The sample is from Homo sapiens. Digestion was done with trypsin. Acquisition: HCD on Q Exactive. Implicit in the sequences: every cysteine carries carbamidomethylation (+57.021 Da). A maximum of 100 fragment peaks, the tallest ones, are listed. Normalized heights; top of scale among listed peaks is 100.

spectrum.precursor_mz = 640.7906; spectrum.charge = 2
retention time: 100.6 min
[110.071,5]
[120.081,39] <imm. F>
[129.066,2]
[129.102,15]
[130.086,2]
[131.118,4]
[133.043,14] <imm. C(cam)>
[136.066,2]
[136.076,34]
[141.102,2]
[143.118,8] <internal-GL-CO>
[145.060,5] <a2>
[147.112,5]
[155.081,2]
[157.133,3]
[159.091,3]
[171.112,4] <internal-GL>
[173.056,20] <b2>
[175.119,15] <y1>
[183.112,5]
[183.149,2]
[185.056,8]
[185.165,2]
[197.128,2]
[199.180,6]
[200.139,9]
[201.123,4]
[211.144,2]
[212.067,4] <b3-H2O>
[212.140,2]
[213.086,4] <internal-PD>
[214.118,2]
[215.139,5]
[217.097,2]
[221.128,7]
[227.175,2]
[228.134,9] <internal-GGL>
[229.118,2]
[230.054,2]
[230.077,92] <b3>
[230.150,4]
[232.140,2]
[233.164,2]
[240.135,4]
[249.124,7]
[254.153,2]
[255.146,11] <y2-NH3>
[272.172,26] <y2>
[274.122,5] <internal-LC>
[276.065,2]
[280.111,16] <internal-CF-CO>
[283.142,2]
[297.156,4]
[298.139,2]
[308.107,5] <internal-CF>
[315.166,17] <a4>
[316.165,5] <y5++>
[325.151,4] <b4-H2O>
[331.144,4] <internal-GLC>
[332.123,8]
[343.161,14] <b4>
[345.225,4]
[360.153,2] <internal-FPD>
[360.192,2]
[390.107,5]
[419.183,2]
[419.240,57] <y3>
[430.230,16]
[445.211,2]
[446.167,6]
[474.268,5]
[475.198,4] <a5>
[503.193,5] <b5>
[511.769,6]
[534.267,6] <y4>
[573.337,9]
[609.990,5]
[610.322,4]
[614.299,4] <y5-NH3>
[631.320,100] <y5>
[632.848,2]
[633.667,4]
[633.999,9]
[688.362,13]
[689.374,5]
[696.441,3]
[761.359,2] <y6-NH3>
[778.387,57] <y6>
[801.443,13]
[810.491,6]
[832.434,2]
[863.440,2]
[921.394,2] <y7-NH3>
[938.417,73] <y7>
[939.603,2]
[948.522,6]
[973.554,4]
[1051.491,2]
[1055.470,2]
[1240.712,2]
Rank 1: DGGLCFPDFPR
Confidence: high, 99%
Competing matches: none found
Mods: only the fixed ones; Elemental formula: C57H81N15O17S; Calculated monoisotopic mass: 1279.5656 Da; Precursor mass error: +0.9 ppm; Bonds covered: 9 of 10; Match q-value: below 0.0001; Species: Homo sapiens; Order not fixed by the main ion series: D1-G2